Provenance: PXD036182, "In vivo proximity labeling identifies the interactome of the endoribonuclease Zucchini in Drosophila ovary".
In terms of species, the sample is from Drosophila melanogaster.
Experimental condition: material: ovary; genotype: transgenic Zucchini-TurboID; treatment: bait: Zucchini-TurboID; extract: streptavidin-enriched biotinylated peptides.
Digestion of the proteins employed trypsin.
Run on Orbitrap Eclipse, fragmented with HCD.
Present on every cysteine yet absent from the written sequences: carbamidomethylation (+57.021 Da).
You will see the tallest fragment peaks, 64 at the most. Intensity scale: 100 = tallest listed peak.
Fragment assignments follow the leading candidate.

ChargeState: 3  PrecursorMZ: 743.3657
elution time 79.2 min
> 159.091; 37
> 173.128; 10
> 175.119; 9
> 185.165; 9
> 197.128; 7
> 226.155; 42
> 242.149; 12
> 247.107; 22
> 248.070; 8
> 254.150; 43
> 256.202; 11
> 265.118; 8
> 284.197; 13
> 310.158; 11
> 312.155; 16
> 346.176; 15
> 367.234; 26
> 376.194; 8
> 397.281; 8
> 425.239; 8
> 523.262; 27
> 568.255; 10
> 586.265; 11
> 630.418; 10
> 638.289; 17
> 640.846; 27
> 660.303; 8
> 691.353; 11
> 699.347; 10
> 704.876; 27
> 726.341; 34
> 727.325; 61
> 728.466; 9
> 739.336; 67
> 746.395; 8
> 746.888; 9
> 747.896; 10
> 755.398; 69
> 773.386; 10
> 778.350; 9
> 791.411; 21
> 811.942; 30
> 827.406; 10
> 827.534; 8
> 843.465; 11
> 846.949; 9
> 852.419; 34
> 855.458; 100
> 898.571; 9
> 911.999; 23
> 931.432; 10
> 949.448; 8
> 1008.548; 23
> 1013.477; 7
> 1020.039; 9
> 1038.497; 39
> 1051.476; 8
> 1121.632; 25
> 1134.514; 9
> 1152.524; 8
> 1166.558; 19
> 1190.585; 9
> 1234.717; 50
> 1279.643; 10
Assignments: 175.119 y1 | 376.194 y3 | 523.262 y4 | 638.289 y5 | 739.336 y6 | 852.419 y7 | 1038.497 y8 | 1166.558 y9 | 1279.643 y10 | 265.118 b2 | 949.448 b9 | 1190.585 b11 | 247.107 b2-H2O | 346.176 b3-H2O | 931.432 b9-H2O | 586.265 PAGCTV internal | 159.091 imm(W)
First choice: YTVPAGCTVIQWITDFSNR - confident
Modifications: only the fixed ones | Chemical formula: C100H150N26O30S | Monoisotopic mass: 2227.0732 Da | Backbone bonds with an ion: 10 of 18 | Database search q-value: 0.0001 | Order not fixed by the main ion series: Y1-T2, V3-V9, S17-N18